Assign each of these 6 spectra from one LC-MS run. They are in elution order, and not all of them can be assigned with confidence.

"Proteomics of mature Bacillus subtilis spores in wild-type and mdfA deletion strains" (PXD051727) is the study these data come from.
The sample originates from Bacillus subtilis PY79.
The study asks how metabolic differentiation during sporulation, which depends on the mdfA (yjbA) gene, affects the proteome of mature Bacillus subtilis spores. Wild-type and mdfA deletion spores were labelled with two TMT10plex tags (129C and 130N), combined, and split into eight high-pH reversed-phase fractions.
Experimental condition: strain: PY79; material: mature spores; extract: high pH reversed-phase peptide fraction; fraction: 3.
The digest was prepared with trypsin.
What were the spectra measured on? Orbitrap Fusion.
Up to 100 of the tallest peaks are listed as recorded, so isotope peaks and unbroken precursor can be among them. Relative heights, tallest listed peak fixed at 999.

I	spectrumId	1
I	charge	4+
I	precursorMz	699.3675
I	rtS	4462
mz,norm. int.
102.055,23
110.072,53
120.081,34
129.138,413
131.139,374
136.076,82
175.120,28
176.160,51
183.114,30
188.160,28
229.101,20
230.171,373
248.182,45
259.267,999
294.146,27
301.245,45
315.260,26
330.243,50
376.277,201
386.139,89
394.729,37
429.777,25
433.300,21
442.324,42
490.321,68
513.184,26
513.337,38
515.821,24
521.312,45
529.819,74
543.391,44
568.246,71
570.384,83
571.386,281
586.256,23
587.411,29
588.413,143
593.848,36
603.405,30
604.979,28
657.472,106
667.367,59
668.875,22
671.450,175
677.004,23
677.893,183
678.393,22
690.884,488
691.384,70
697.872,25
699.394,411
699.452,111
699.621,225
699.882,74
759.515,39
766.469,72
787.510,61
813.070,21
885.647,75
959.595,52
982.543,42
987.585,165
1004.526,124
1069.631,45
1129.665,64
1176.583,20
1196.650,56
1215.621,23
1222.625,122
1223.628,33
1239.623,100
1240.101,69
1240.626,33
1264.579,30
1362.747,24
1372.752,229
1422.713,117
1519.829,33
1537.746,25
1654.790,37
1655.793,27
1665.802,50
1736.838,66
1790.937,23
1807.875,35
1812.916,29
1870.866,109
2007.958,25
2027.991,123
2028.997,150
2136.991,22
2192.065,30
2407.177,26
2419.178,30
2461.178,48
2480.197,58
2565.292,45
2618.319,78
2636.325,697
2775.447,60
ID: [+229.1629]-AK[+229.1629]EAEAAGADFVGDTDYINK[+229.1629] plus a sodium ion in place of a proton (+21.982 Da), site not determined, probable
Observed mass: 2793.441 Da
Peak labels:
102.055	imm(E)
120.081	imm(F)
129.138	tag reporter
131.139	tag reporter
136.076	imm(Y)
230.171	intact tag
376.277	y1
429.777	b4^2
490.321	y2
529.819	b6^2
593.848	b8^2
603.405	y3
759.515	a3
766.469	y4
787.510	b3
959.595	a5
982.543	y6
987.585	b5
1129.665	b7
1176.583	y8
1372.752	b10
1422.713	y10
1519.829	b11
1537.746	y11
1665.802	y13
1736.838	y14
1807.875	y15
1812.916	b14
2007.958	y17
2136.991	y18
2192.065	b17
2419.178	b19

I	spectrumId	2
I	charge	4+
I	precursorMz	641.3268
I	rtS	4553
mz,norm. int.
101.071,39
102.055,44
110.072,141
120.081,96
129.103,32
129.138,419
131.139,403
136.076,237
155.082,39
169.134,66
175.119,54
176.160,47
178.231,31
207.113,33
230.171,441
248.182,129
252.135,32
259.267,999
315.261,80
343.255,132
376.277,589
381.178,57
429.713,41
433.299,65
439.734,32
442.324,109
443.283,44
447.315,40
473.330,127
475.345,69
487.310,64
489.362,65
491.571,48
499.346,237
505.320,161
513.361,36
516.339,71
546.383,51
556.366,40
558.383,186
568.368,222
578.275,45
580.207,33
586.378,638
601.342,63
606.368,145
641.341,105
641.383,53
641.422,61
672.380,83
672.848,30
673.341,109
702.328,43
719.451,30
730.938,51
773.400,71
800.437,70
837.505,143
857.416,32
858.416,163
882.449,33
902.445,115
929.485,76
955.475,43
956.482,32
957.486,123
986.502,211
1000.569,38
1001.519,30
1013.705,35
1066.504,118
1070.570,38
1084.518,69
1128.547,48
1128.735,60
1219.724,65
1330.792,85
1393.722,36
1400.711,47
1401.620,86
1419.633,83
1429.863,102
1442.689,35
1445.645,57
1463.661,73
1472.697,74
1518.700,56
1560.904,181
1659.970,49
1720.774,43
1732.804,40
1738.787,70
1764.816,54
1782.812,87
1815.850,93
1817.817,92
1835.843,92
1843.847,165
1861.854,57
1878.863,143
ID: [+229.1629]-LVGSPPGYVGYDEGGQLTEK[+229.1629] and a calcium ion in place of two protons (+37.947 Da), position not fixed by the fragments, probable
Observed mass: 2561.278 Da
Peak labels:
101.071	imm(Q)
102.055	imm(E)
129.138	tag reporter
131.139	tag reporter
136.076	imm(Y)
230.171	intact tag
252.135	internal PPG
315.261	a1
343.255	b1
376.277	y1
442.324	b2
487.310	y2-H2O
499.346	b3
505.320	y2
558.383	a4
568.368	b4-H2O
586.378	b4
606.368	y3
719.451	y4
837.505	b7
1000.569	b8
1445.645	y11-H2O
1463.661	y11
1472.697	b12
1764.816	y14-H2O
1782.812	y14
1815.850	a16
1843.847	b16
1861.854	y15-H2O

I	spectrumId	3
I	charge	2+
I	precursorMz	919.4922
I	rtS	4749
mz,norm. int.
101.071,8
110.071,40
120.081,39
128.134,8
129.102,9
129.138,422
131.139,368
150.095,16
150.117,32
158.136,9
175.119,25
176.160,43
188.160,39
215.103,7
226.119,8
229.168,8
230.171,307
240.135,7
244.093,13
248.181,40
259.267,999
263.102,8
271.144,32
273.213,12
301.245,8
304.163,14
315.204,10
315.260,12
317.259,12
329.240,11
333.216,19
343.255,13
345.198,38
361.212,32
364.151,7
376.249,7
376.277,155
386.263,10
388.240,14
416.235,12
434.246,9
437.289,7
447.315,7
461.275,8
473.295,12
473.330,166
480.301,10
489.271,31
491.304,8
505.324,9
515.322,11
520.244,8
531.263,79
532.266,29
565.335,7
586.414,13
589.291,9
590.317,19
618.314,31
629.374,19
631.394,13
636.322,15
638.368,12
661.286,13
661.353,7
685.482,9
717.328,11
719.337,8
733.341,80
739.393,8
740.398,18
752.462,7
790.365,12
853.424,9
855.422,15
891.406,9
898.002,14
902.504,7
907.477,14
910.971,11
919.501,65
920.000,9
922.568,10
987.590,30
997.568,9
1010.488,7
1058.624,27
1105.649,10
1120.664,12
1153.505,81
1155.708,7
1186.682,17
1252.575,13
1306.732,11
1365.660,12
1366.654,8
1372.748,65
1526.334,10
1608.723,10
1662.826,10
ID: [+229.1629]-MQEN[+0.9840]GTFDVLPK[+229.1629], confident
Mods: a TMT 6/10/11-plex tag on the N-terminus, deamidation on N4 and a TMT 6/10/11-plex tag on K12 | Chemical formula: C76[13C]8H134N16[15N]2O25S | Theoretical neutral mass: 1836.9697 Da | Error: +0.1 ppm | Matched intensity: 46% | Observed mass: 1836.970 Da
Peak labels:
101.071	imm(Q)
120.081	imm(F)
128.134	tag reporter
129.138	tag reporter
131.139	tag reporter
230.171	intact tag
333.216	a1
361.212	b1
364.151	internal TFD
376.277	y1
461.275	a2
473.330	y2
489.271	b2
586.414	y3
590.317	a3
618.314	b3
685.482	y4
733.341	b4
739.393	y11^2
790.365	b5
891.406	b6
1105.649	y8
1153.505	b8
1252.575	b9
1365.660	b10
1366.654	b10 M+1

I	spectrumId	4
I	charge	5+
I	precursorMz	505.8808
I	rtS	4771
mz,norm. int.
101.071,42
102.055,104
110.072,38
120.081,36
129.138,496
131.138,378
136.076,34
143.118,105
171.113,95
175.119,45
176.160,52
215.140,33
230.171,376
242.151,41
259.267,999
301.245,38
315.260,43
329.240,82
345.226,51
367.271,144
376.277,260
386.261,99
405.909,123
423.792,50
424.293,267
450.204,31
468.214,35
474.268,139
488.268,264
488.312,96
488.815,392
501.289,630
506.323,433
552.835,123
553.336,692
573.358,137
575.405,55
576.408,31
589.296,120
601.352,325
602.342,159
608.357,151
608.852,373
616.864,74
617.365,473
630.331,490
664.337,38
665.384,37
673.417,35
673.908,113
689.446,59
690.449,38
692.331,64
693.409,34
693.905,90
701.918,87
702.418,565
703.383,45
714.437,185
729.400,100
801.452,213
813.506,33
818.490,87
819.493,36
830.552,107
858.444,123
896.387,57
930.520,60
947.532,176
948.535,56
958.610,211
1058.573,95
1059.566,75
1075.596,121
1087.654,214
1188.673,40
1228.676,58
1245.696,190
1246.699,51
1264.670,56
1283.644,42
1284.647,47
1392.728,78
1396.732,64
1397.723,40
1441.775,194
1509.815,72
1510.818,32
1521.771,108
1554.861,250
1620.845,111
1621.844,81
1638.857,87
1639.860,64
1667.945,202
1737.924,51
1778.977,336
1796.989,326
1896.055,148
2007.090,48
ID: unassigned
Observed mass: 2524.368 Da

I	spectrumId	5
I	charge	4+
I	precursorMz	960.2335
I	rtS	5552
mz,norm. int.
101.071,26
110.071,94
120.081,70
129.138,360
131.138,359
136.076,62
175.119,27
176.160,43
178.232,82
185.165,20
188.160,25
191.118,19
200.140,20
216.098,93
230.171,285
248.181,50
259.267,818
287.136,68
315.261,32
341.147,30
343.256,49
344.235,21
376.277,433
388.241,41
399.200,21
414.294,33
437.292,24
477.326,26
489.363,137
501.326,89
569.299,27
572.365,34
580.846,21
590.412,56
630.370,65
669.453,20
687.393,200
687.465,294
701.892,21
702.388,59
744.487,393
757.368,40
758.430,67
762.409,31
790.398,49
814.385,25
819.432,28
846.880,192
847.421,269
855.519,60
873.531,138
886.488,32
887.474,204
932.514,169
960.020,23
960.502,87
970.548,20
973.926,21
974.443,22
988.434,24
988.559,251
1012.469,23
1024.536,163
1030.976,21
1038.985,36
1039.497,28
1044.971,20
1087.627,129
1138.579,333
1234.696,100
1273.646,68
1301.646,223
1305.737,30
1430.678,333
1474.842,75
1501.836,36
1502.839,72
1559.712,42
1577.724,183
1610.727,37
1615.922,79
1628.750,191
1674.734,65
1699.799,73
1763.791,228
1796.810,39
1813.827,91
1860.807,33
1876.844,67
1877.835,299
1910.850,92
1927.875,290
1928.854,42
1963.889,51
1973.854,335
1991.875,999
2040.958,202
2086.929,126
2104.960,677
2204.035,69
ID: [+229.1629]-SAIAN[+0.9840]AEHNYEM[+15.9949]DANNLVISQAFVDEGPTLK[+229.1629] via the M+1 peak, probable
Mods: a TMT 6/10/11-plex tag on the N-terminus, deamidation on N5, oxidation on M12 and a TMT 6/10/11-plex tag on K31 | Chemical formula: C161[13C]8H264N40[15N]2O57S | Theoretical neutral mass: 3835.8980 Da | Matched intensity: 75% | Observed mass: 3836.905 Da (M+1 peak)
Peak labels:
101.071	imm(Q)
110.071	imm(H)
120.081	imm(F)
129.138	tag reporter
131.138	tag reporter
136.076	imm(Y)
216.098	internal SQ
230.171	intact tag
287.136	internal SQA
344.235	y4^2
376.277	y1
388.241	b2
489.363	y2
501.326	b3
572.365	b4
590.412	y3
669.453	y4-H2O
687.393	b5
687.465	y4
744.487	y5
758.430	b6
846.880	b13^2
855.519	y6-H2O
873.531	y6
887.474	b7
970.548	y7-H2O
988.559	y7
1024.536	b8
1087.627	y8
1138.579	b9
1234.696	y9
1273.646	a10
1301.646	b10
1305.737	y10
1430.678	b11
1559.712	b12-H2O
1577.724	b12
1628.750	b13-CH4SO
1674.734	b13-H2O
1699.799	b14-CH4SO
1763.791	b14
1813.827	b15-CH4SO
1860.807	b15-NH3
1877.835	b15
1927.875	b16-CH4SO
1963.889	a16
1973.854	b16-H2O
1991.875	b16
2040.958	b17-CH4SO
2104.960	b17
2204.035	b18

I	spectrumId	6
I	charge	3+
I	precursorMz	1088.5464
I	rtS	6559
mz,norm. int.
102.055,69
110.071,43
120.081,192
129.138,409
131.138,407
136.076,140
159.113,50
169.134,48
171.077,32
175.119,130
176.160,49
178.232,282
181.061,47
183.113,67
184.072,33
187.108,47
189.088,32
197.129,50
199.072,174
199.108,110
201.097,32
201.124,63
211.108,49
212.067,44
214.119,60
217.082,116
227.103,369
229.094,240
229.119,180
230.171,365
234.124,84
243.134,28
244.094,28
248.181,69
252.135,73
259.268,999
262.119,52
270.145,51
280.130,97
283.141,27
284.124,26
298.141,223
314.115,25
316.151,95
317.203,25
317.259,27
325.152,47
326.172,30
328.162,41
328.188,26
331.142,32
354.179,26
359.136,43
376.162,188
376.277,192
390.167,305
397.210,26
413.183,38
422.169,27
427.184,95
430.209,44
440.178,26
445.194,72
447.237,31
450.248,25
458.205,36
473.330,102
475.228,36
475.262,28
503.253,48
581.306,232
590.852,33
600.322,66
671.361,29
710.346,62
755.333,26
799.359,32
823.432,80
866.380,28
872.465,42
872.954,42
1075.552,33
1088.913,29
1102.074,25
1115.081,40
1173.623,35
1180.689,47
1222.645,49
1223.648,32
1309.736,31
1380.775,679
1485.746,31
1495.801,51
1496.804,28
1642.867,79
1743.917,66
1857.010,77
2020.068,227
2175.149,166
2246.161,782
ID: ESVEVNNFVPEYLTFDAEK[+229.1629]LEGTFTR, confident
Mods: a TMT 6/10/11-plex tag on K19 | Chemical formula: C145[13C]4H224N33[15N]O48 | Theoretical neutral mass: 3262.6237 Da | Error: -1.9 ppm | Matched intensity: 68% | Observed mass: 3262.617 Da
Peak labels:
102.055	a1
120.081	imm(F)
129.138	tag reporter
131.138	tag reporter
136.076	imm(Y)
159.113	internal SV-CO
169.134	internal VP-CO
175.119	y1
187.108	internal SV
189.088	a2
197.129	internal VP
199.072	b2-H2O
199.108	internal PE-CO
201.097	internal NN-CO
201.124	internal VE-CO
211.108	internal VE-H2O
214.119	internal VN
217.082	b2
227.103	internal PE
229.094	internal NN
229.119	internal VE
230.171	intact tag
234.124	internal NF-CO
243.134	internal LE
262.119	internal NF
298.141	b3-H2O
316.151	b3
326.172	internal VPE
328.162	internal VNN
328.188	internal VEV
376.162	internal NNF
390.167	internal PEY
427.184	b4-H2O
445.194	b4
475.228	internal VNNF
503.253	internal PEYL
581.306	y5
590.852	y8^2
710.346	y6
823.432	y7
872.465	y13^2
1115.081	y17-NH3^2
1180.689	y8
1309.736	y9
1380.775	y10
1485.746	b24-H2O^2
1495.801	y11
1496.804	y11 M+1
1642.867	y12
1743.917	y13
1857.010	y14
2020.068	y15
2246.161	y17